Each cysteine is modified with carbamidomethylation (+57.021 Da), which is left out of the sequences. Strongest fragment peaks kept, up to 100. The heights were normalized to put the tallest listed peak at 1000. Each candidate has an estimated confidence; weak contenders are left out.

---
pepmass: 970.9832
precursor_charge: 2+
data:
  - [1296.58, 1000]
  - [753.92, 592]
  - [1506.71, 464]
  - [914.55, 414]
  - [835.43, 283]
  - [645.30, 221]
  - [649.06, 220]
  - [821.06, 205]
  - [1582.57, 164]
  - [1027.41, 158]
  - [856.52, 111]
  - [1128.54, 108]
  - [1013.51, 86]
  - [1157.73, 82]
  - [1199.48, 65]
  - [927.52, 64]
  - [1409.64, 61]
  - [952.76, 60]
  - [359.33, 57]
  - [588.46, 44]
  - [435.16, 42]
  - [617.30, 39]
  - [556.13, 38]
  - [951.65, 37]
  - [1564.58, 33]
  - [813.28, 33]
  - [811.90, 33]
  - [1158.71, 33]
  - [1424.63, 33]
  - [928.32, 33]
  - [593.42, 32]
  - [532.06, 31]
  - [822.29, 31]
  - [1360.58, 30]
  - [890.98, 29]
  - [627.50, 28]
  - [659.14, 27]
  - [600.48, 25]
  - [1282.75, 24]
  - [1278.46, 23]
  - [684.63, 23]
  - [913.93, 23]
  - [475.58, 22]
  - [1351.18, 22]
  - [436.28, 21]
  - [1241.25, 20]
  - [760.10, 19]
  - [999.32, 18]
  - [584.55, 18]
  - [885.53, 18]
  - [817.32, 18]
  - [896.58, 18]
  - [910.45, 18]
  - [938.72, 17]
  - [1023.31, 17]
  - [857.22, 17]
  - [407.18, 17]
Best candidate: AAEYPLPADVPASAASAPDK, 0.99
Elemental formula: C86H133N21O30
Precursor error: -0.5 ppm
Matched intensity: 79%
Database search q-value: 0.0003
Neutral mass: 1939.952 Da
Stretches of unproven order: A1-E3, A12-S13, S16-A17, P18-K20
Assignments:
359.33,y3
588.46,y6
659.14,y7
817.32,y9
914.55,y10
1013.51,y11
1128.54,y12
1199.48,y13
600.48,y13²⁺
1296.58,y14
649.06,y14²⁺
1409.64,y15
1506.71,y16
753.92,y16²⁺
835.43,y17²⁺
435.16,b4
532.06,b5
645.30,b6
813.28,b8
1027.41,b10
1282.75,b13
1424.63,b15
1582.57,b17
1278.46,y14-H2O
890.98,y18-H2O²⁺
910.45,b9-H2O
617.30,a6

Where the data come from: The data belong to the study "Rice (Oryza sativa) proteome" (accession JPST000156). The analysed material came from Oryza sativa. Sample conditions: material: undifferentiated cultured cells; extract: tryptic digest. The protein sample was treated with trypsin for digestion. Data acquired on LTQ Orbitrap. Low-resolution MS/MS; allow 0.5 m/z on fragment masses.